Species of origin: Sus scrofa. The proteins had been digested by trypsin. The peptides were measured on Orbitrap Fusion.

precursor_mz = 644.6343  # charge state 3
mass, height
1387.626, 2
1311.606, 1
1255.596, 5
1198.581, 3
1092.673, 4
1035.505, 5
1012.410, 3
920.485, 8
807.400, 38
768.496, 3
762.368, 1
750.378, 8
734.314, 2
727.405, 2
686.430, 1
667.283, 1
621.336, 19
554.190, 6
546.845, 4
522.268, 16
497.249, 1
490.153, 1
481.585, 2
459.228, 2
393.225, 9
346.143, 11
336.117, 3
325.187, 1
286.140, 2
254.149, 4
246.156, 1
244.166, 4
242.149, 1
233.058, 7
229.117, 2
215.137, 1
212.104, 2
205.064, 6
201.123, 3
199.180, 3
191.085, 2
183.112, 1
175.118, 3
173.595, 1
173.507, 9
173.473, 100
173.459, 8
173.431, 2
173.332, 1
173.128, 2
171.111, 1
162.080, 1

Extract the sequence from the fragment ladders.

The 3+ precursor at m/z 644.6343 corresponds to a neutral mass of 1930.881 Da.

y series, read from the C-terminus, starting from water plus a proton (19.018):
y1 175.118: +156.100 = R
y2 246.156: +71.038 = A
y3 393.225: +147.069 = F
y4 522.268: +129.043 = E
y5 621.336: +99.068 = V
y6 750.378: +129.042 = E
y7 807.400: +57.022 = G
y8 920.485: +113.085 = L/I
y9 1035.505: +115.020 = D
y10 1198.581: +163.076 = Y
y11 1255.596: +57.015 = G
Going from the last y ion to the whole peptide (MH+): 676.29 = a gap, not read here

The b ions, taken from the N-terminus, build up from a proton (1.007):
b2 233.058: +232.051 = a gap, perhaps A + C(+58.01)
b3 346.143: +113.085 = L/I
b4 459.228: +113.085 = L/I
b ion 1012.410: +553.182 = a gap, not read here

The complement of y 1255.596 lies 218.07 from b 459.228: a gap, perhaps A + M(+15.99), or M + S

Result: (232.051 Da)LL(218.07 Da)GYDLGEVEFAR, incomplete where a mass is shown. L is written for L/I.

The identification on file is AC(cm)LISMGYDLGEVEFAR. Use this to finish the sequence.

232.051: AC(cm), 232.052 by calculation
218.07: SM, 218.073 by calculation
Peptide mass: 1930.880 Da (calculated).

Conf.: almost certain
What each peak is: y1 = 175.118 | y2 = 246.156 | y3 = 393.225 | y4 = 522.268 | y5 = 621.336 | y6 = 750.378 | y7 = 807.400 | y8 = 920.485 | y9 = 1035.505 | y10 = 1198.581 | y11 = 1255.596 | b2 = 233.058 | b3 = 346.143 | b4 = 459.228 | b9 = 1012.410 | a2 = 205.064 | int. IS-CO = 173.128 | int. IS-H2O = 183.112 | int. IS = 201.123 | int. DL = 229.117 | int. DLG = 286.140 | int. GYD = 336.117